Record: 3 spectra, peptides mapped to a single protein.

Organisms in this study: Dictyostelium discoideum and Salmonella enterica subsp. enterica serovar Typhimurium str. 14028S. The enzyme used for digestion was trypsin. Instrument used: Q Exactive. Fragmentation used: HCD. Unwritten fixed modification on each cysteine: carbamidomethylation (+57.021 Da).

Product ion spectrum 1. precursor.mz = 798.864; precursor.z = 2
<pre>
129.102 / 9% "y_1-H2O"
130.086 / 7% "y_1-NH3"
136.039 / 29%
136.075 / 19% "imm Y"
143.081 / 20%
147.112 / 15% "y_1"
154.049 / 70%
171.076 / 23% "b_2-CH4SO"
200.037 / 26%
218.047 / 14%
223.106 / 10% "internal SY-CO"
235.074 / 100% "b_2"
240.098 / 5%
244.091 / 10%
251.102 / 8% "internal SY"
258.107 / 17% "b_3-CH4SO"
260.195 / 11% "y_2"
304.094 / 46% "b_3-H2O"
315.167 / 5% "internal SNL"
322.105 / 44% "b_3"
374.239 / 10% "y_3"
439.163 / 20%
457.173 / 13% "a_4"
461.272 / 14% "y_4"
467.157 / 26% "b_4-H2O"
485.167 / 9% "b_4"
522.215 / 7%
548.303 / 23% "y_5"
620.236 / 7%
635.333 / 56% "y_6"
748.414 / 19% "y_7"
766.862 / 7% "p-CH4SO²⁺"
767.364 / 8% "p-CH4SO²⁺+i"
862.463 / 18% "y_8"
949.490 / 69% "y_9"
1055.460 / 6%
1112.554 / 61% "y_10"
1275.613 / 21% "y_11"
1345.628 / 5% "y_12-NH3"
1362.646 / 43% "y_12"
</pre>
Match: SM(+15.99)SYYSNLSSSNIK
Confidence: 0.99
Also possible: -

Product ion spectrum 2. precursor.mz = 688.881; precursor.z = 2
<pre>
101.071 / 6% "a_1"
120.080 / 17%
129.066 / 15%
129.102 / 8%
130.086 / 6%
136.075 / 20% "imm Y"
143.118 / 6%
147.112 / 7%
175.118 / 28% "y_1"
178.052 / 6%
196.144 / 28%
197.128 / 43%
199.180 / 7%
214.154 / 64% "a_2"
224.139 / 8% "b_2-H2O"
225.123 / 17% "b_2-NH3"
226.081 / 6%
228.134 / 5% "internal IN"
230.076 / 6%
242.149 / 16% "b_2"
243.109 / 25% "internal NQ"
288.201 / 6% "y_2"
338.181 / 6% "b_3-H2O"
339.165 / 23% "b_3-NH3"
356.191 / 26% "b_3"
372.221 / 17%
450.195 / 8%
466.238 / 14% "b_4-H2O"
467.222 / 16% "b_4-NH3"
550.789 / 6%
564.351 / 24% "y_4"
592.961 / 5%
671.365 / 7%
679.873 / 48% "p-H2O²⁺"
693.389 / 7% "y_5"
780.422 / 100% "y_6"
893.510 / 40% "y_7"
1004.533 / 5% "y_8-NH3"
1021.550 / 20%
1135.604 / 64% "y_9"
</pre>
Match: QINQISEYLLR
Confidence: 0.99
Also possible: -

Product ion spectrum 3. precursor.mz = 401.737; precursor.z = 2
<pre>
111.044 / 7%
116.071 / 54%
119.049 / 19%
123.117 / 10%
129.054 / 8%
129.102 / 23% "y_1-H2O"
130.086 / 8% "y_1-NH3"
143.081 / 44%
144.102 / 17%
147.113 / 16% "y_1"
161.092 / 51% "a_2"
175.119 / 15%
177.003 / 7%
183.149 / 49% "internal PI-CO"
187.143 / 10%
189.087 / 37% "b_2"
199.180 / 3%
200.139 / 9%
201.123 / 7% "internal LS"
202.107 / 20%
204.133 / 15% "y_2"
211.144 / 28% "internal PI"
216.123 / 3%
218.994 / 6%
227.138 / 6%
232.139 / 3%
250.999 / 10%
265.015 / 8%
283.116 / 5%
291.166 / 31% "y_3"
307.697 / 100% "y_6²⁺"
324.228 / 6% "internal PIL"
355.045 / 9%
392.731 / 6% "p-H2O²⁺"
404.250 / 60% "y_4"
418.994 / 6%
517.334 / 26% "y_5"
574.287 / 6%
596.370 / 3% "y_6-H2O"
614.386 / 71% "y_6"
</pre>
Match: STPILSGK
Confidence: 0.99
Also possible: -

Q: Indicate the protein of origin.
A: Dolichyl-diphosphooligosaccharide--protein glycosyltransferase subunit swp1 (swp1, Q54HG9, Dictyostelium discoideum).

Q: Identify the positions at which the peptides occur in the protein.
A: QINQISEYLLR (284-294), STPILSGK (369-376), SMSYYSNLSSSNIK (670-683).

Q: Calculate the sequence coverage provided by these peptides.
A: Together they cover 33 out of 685 residues (5%).